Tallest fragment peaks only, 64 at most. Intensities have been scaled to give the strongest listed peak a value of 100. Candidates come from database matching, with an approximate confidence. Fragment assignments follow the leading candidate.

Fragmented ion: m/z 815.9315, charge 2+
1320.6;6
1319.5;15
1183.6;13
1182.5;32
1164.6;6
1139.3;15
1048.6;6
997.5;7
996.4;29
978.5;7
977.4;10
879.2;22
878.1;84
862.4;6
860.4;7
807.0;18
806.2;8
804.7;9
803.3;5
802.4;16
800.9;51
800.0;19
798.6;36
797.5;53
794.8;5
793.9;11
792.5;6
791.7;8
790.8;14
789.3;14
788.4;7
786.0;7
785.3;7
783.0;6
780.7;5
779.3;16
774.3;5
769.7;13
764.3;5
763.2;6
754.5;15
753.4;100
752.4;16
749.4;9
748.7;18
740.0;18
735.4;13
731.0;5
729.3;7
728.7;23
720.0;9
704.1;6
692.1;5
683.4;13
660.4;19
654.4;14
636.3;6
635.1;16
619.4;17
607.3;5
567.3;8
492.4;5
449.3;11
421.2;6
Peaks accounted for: y4+ 492.4 | y5+ +R(+6) 654.4 | y6+ +V 753.4 | y9+ +GAD 996.4 | y10+ +W 1182.5 | y11+ +H 1319.5 | y11++ 660.4 | y12++ +H 728.7 | b4+ 449.3 | b5+ +W 635.1 | b6+ +G 692.1 | b7+ +A 763.2 | b8+ +D 878.1 | b9+ +V 977.4 | b10+ +R(+6) 1139.3 | b12++ +PE 683.4 | b13++ +L 740.0 | y6-H2O+ 735.4 | y10-H2O+ 1164.6 | b8-H2O+ 860.4 | a4+ 421.2 | a5+ 607.3 | p-H2O++ 807.0 | y6+ isotope 754.5 | b8+ isotope 879.2 | y9+ isotope 997.5 | y10+ isotope 1183.6 | y11+ isotope 1320.6
Top hit: SSHHWGADVR(+6)PELK(+6) (confidence 99%)
Modified residues: a heavy SILAC label on R10 and a heavy SILAC label on K14
Formula: C59[13C]12H107N23O21
Monoisotopic mass: 1629.8414 Da
Precursor mass error: +4.3 ppm
Bond coverage: 11 of 13
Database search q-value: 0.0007
Protein match: Stearoyl-CoA desaturase 2 (Scd2, P13011)

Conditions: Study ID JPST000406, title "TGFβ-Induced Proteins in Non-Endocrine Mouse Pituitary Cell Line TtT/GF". Sample species: Mus musculus. Digestion: trypsin. Recorded on LTQ Orbitrap. The fragment scans are low resolution (about ±0.5 m/z).